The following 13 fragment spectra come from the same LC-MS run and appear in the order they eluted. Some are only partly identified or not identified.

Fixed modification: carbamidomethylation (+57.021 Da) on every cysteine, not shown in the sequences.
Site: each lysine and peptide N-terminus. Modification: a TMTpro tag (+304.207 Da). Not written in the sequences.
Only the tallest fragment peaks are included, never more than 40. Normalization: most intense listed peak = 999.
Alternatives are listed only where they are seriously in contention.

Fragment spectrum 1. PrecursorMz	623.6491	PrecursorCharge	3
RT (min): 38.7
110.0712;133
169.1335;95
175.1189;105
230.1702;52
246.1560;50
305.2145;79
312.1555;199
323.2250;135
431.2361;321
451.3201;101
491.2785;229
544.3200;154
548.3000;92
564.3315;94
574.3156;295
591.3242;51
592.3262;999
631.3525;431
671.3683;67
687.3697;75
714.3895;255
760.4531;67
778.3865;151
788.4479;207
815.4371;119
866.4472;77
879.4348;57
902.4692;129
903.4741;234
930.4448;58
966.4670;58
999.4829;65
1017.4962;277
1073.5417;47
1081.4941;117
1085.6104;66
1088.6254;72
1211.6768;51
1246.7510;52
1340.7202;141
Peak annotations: 175.1189 [y(1) +R]; 246.1560 [y(2) +A]; 431.2361 [y(4) +GQ]; 544.3200 [y(5) +I]; 631.3525 [y(6) +S]; 778.3865 [y(7) +M[Oxidation]]; 879.4348 [y(8) +T]; 966.4670 [y(9) +S]; 1081.4941 [y(10) +N[Deamidated]]; 491.2785 [b(2) +GE]; 592.3262 [b(3) +T]; 788.4479 [b(5) +PV]; 903.4741 [b(6) +N[Deamidated]]; 714.3895 [y(7)-CH4SO]; 815.4371 [y(8)-CH4SO]; 902.4692 [y(9)-CH4SO]; 1017.4962 [y(10)-CH4SO]; 574.3156 [b(3)-H2O]; 671.3683 [b(4)-H2O]; 1073.5417 [b(8)-H2O]; 564.3315 [a(3)]; 760.4531 [a(5)]; 312.1555 [int. PVN[Deamidated]]; 305.2145 [whole tag]
Sequence: GETPVN[Deamidated]STM[Oxidation]SIGQAR
Est. probability: 99%
Backbone bonds with an ion: 11 of 14

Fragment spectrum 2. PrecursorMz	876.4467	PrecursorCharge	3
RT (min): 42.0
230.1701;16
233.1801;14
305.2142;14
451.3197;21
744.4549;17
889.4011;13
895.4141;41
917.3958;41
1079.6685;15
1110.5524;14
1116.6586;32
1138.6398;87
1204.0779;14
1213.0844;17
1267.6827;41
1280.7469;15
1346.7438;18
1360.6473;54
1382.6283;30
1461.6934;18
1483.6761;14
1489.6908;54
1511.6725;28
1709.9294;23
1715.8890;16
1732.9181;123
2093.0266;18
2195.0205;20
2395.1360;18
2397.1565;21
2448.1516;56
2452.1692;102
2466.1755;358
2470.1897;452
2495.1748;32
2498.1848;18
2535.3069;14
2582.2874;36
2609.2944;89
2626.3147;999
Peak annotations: 451.3197 [y(1) +K]; 1116.6586 [y(8)]; 1267.6827 [y(9) +E[Cation:Na]]; 1732.9181 [y(13)]; 2093.0266 [y(16) +CAE]; 895.4141 [b(5)]; 1360.6473 [b(9)]; 1511.6725 [b(10) +E[Cation:Na]]; 1715.8890 [y(13)-NH3]; 1483.6761 [a(10)]; 305.2142 [whole tag]
Sequence: TECAEPPRDEPPAEGTLK plus a sodium ion in place of a proton (+21.982 Da), site not determined
Est. probability: 40%
Not ruled out: another sequence or form (prob. 60%)

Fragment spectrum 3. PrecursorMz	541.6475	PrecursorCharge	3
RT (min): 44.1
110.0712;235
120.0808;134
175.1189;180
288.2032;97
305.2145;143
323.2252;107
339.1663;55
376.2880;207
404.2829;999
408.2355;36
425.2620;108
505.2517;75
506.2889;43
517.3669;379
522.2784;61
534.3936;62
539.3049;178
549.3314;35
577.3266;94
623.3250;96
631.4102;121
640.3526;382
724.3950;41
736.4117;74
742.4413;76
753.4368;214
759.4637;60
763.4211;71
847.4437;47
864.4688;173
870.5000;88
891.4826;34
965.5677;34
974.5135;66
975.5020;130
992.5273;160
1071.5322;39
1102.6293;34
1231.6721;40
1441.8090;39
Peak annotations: 175.1189 [y(1) +R]; 288.2032 [y(2) +I]; 425.2620 [y(3) +H]; 539.3049 [y(4) +N]; 640.3526 [y(5) +T]; 753.4368 [y(6) +L]; 864.4688 [y(7) +Q[Ammonia-loss]]; 992.5273 [y(8) +Q]; 404.2829 [b(1) +V]; 517.3669 [b(2) +L]; 631.4102 [b(3) +N]; 759.4637 [b(4) +Q]; 870.5000 [b(5) +Q[Ammonia-loss]]; 408.2355 [y(3)-NH3]; 522.2784 [y(4)-NH3]; 623.3250 [y(5)-NH3]; 736.4117 [y(6)-NH3]; 847.4437 [y(7)-NH3]; 974.5135 [y(8)-H2O]; 975.5020 [y(8)-NH3]; 742.4413 [b(4)-NH3]; 965.5677 [b(6)-H2O]; 376.2880 [a(1)]; 110.0712 [immonium H]; 305.2145 [whole tag]
Sequence: VLNQQ[Ammonia-loss]LTNHIR
Est. probability: 75%
Not ruled out: another sequence or form (prob. 25%)

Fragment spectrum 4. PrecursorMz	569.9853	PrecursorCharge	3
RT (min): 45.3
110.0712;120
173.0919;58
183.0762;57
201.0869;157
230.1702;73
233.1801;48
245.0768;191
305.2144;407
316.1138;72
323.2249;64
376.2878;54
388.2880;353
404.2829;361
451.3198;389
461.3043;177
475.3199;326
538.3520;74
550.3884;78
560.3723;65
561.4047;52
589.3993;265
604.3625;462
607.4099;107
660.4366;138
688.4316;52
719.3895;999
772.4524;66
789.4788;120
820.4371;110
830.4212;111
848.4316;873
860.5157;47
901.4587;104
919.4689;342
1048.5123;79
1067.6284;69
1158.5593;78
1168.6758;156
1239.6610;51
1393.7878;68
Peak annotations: no ion series assigned
Sequence: no confident match

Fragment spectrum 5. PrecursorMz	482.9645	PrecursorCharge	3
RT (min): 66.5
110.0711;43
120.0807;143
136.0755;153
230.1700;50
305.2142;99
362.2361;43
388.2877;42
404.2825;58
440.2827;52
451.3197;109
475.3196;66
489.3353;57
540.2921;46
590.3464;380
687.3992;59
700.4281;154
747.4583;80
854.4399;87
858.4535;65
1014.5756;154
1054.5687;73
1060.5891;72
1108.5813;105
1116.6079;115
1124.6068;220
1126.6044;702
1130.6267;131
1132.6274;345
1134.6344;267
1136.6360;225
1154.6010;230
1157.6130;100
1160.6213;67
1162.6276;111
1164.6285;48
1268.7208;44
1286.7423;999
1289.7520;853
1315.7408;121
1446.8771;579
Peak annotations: no ion series assigned
Sequence: none found

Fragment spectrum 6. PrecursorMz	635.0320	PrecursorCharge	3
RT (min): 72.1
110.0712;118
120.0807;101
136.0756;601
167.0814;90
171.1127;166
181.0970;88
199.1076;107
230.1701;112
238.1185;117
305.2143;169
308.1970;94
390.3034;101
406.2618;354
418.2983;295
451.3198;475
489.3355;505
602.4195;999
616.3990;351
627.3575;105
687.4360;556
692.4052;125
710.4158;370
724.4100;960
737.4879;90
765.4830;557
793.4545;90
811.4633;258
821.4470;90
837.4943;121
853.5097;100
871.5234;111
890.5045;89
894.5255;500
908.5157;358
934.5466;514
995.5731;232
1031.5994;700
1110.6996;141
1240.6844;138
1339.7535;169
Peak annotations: 451.3198 [y(1) +K]; 710.4158 [y(3) +GW[Oxidation]]; 811.4633 [y(4) +T]; 908.5157 [y(5) +P]; 418.2983 [b(1) +I]; 489.3355 [b(2) +A]; 602.4195 [b(3) +L]; 765.4830 [b(4) +Y]; 894.5255 [b(5) +E]; 995.5731 [b(6) +T]; 692.4052 [y(3)-H2O]; 793.4545 [y(4)-H2O]; 890.5045 [y(5)-H2O]; 390.3034 [a(1)]; 737.4879 [a(4)]; 171.1127 [int. TP-CO]; 181.0970 [int. TP-H2O]; 199.1076 [int. TP]; 136.0756 [immonium Y]; 305.2143 [whole tag]
Sequence: IALYETPTGW[Oxidation]K
Est. probability: 75%
Not ruled out: another sequence or form (prob. 25%)

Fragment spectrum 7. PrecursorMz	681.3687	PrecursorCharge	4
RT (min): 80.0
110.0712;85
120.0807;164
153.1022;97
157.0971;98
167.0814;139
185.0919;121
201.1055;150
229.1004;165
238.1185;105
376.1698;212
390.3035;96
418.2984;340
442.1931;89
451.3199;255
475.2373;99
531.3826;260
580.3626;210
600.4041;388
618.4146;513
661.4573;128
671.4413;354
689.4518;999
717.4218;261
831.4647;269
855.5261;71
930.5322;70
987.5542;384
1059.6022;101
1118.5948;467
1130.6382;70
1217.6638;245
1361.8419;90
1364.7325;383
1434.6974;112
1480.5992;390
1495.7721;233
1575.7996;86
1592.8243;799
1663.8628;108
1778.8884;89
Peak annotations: 451.3199 [y(1) +K]; 580.3626 [y(2) +E]; 717.4218 [y(3) +H]; 831.4647 [y(4) +N]; 930.5322 [y(5) +V]; 987.5542 [y(6) +G]; 1118.5948 [y(7) +M]; 1217.6638 [y(8) +V]; 1364.7325 [y(9) +F]; 1495.7721 [y(10) +M]; 1592.8243 [y(11) +P]; 1663.8628 [y(12) +A]; 1778.8884 [y(13) +D]; 418.2984 [b(1) +I]; 531.3826 [b(2) +I]; 618.4146 [b(3) +S]; 689.4518 [b(4) +A]; 1059.6022 [b(8)]; 1130.6382 [b(9) +A]; 1575.7996 [y(11)-NH3]; 600.4041 [b(3)-H2O]; 671.4413 [b(4)-H2O]; 855.5261 [b(6)-H2O]; 390.3035 [a(1)]; 661.4573 [a(4)]; 157.0971 [int. GV]; 167.0814 [int. PS-H2O]; 185.0919 [int. PS]; 201.1055 [int. PM-CO]; 229.1004 [int. PM]; 376.1698 [int. PMF]; 442.1931 [int. PSADA]; 475.2373 [int. PMFV]; 110.0712 [immonium H]; 120.0807 [immonium F]
Sequence: IISAPSADAPMFVMGVNHEK
Est. probability: 99%
Backbone bonds with an ion: 17 of 19

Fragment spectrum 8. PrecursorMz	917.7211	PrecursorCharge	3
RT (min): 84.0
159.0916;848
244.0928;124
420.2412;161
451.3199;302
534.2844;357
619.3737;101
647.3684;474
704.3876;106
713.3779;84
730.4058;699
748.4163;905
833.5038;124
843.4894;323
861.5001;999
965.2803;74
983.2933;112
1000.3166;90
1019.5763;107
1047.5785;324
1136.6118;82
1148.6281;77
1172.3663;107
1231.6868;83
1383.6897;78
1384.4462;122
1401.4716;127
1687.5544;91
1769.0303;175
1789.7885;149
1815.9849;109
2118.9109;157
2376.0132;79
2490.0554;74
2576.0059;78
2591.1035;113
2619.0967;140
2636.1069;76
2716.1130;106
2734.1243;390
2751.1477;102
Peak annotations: 1172.3663 [y(12)]; 1401.4716 [y(14) +TQ]; 420.2412 [b(1) +D]; 534.2844 [b(2) +N]; 647.3684 [b(3) +L]; 748.4163 [b(4) +T]; 861.5001 [b(5) +L]; 1047.5785 [b(6) +W]; 1148.6281 [b(7) +T]; 1789.7885 [b(13)]; 2118.9109 [b(16) +EAE]; 2376.0132 [b(19) +AGE]; 2490.0554 [b(21) +GG]; 2619.0967 [b(22) +E]; 244.0928 [y(2)-H2O]; 1384.4462 [y(14)-NH3]; 1687.5544 [y(17)-NH3]; 730.4058 [b(4)-H2O]; 843.4894 [b(5)-H2O]; 619.3737 [a(3)]; 833.5038 [a(5)]; 2591.1035 [a(22)]; 2751.1477 [p]; 159.0916 [immonium W]
Sequence: DNLTLWTSDTQGDEAEAGEGGEN with a calcium ion in place of two protons (+37.947 Da); the site is not settled
Est. probability: 90%

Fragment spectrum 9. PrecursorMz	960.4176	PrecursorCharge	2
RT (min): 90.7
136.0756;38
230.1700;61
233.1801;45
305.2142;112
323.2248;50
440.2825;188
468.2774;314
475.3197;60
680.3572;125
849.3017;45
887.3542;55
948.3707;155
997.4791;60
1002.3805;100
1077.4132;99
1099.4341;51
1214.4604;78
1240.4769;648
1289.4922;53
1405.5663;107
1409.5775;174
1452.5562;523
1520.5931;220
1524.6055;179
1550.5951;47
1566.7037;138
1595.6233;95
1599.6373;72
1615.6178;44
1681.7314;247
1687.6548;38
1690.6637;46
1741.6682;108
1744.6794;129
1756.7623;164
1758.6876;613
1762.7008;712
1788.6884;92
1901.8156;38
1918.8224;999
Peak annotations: 849.3017 [y(7)]; 948.3707 [y(8) +V]; 1077.4132 [y(9) +E]; 1240.4769 [y(10) +Y]; 1452.5562 [y(12) +PD]; 468.2774 [b(1) +Y]; 680.3572 [b(3) +PD]; 1681.7314 [b(11)]; 440.2825 [a(1)]; 136.0756 [immonium Y]; 305.2142 [whole tag]
Sequence: YPDYEVTWADDGY, carrying a sodium ion in place of a proton (+21.982 Da) at an undetermined site
Est. probability: 90%

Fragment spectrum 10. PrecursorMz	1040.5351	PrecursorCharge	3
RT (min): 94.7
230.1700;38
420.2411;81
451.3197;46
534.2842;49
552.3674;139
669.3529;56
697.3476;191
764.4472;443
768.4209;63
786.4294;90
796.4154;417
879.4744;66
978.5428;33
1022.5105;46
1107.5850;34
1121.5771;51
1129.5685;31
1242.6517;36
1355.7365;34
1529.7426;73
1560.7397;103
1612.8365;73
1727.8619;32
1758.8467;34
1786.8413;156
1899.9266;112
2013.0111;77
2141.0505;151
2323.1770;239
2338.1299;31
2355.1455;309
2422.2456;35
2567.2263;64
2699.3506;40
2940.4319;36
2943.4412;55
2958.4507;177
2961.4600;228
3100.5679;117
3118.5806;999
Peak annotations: 451.3197 [y(1) +K]; 552.3674 [y(2) +T]; 764.4472 [y(4) +PD]; 879.4744 [y(5) +D]; 978.5428 [y(6) +V]; 1107.5850 [y(7) +E]; 1612.8365 [y(11)]; 1727.8619 [y(12) +D]; 420.2411 [b(1) +D]; 534.2842 [b(2) +N]; 697.3476 [b(3) +Y]; 796.4154 [b(4) +V]; 1022.5105 [b(6) +PE]; 1121.5771 [b(7) +V]; 1786.8413 [b(13)]; 1899.9266 [b(14) +I]; 2013.0111 [b(15) +I]; 2338.1299 [b(18)-H2O]; 669.3529 [a(3)]; 768.4209 [a(4)]; 1758.8467 [a(13)]
Sequence: DNYVPEVSALDQEIIEVDPDTK and a sodium ion in place of a proton (+21.982 Da), position not fixed by the fragments
Est. probability: 90%

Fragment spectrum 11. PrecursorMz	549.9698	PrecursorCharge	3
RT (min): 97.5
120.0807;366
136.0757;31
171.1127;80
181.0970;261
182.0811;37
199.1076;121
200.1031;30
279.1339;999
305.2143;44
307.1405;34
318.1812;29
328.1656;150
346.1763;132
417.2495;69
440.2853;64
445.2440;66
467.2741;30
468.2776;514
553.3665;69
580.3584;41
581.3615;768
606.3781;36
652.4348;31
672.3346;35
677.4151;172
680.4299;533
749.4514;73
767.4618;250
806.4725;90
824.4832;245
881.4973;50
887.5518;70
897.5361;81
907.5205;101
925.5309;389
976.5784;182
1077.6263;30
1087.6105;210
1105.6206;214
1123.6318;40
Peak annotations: 182.0811 [y(1) +Y]; 279.1339 [y(2) +P]; 468.2776 [b(1) +Y]; 581.3615 [b(2) +I]; 680.4299 [b(3) +V]; 767.4618 [b(4) +S]; 824.4832 [b(5) +G]; 925.5309 [b(6) +T]; 1123.6318 [b(8) +PT]; 749.4514 [b(4)-H2O]; 806.4725 [b(5)-H2O]; 907.5205 [b(6)-H2O]; 1105.6206 [b(8)-H2O]; 440.2853 [a(1)]; 553.3665 [a(2)]; 652.4348 [a(3)]; 897.5361 [a(6)]; 171.1127 [int. TP-CO]; 181.0970 [int. TP-H2O]; 199.1076 [int. TP]; 328.1656 [int. PTF-H2O]; 346.1763 [int. PTF]; 445.2440 [int. PTFV]; 120.0807 [immonium F]; 136.0757 [immonium Y]; 305.2143 [whole tag]
Sequence: YIVSGTPTFVPY
Est. probability: 99%
Backbone bonds with an ion: 9 of 11

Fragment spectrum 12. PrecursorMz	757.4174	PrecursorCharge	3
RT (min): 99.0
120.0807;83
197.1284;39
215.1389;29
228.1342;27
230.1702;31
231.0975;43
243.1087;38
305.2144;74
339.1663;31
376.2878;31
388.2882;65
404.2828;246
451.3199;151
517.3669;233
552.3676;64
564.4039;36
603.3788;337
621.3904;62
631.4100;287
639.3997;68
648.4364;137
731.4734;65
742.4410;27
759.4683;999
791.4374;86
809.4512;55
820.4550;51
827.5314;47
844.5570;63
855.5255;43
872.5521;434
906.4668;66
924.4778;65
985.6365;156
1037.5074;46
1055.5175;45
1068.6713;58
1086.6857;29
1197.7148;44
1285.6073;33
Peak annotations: 451.3199 [y(1) +K]; 552.3676 [y(2) +T]; 621.3904 [y(3) +S[Dehydrated]]; 809.4512 [y(5) +GM]; 924.4778 [y(6) +D]; 1055.5175 [y(7) +M]; 1285.6073 [y(9) +TE]; 404.2828 [b(1) +V]; 517.3669 [b(2) +I]; 631.4100 [b(3) +N]; 759.4683 [b(4) +Q]; 872.5521 [b(5) +I]; 985.6365 [b(6) +L]; 1086.6857 [b(7) +T]; 603.3788 [y(3)-H2O]; 791.4374 [y(5)-H2O]; 906.4668 [y(6)-H2O]; 1037.5074 [y(7)-H2O]; 742.4410 [b(4)-NH3]; 855.5255 [b(5)-NH3]; 1068.6713 [b(7)-H2O]; 1197.7148 [b(8)-H2O]; 376.2878 [a(1)]; 731.4734 [a(4)]; 844.5570 [a(5)]; 197.1284 [int. LT-H2O]; 215.1389 [int. LT]; 228.1342 [int. IN]; 231.0975 [int. TE]; 243.1087 [int. NQ]; 305.2144 [whole tag]
Sequence: VINQILTEMDGMS[Dehydrated]TK
Est. probability: 80%
Not ruled out: another sequence or form (prob. 20%)

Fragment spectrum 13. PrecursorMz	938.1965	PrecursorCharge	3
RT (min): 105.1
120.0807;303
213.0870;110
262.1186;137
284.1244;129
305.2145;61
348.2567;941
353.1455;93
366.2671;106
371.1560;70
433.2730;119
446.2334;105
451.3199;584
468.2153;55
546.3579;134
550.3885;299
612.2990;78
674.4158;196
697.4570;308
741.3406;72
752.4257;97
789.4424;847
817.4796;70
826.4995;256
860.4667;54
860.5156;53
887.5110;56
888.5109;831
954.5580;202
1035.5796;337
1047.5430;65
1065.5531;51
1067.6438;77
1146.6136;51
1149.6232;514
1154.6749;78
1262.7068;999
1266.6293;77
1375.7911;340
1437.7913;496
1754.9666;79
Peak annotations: 451.3199 [y(1) +K]; 550.3885 [y(2) +V]; 697.4570 [y(3) +F]; 826.4995 [y(4) +E]; 954.5580 [y(5) +Q]; 1067.6438 [y(6) +L]; 1154.6749 [y(7) +S]; 1437.7913 [y(10) +PDA]; 433.2730 [b(1) +Q]; 546.3579 [b(2) +L]; 674.4158 [b(3) +Q]; 789.4424 [b(4) +D]; 888.5109 [b(5) +V]; 1035.5796 [b(6) +F]; 1149.6232 [b(7) +N]; 1262.7068 [b(8) +L]; 1375.7911 [b(9) +L]; 860.5156 [a(5)]; 213.0870 [int. PD]; 262.1186 [int. FN]; 284.1244 [int. PDA]; 371.1560 [int. PDAS]; 612.2990 [int. PDASLQ]; 120.0807 [immonium F]; 305.2145 [whole tag]
Sequence: QLQDVFNLLPDASLQEFVK
Est. probability: 99%
Backbone bonds with an ion: 16 of 18

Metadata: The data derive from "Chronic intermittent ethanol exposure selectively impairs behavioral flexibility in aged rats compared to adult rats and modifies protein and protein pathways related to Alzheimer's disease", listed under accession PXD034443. The biological material was derived from Rattus norvegicus. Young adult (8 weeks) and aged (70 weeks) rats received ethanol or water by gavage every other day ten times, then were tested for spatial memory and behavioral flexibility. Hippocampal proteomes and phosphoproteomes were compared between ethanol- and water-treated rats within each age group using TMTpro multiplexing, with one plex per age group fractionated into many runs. Sample conditions: material: hippocampus; time: aged (70 weeks old at start); tmt mix: ethanol gavage and water gavage rats; fraction: 11. The protease used was trypsin. What were the spectra measured on? Q Exactive HF.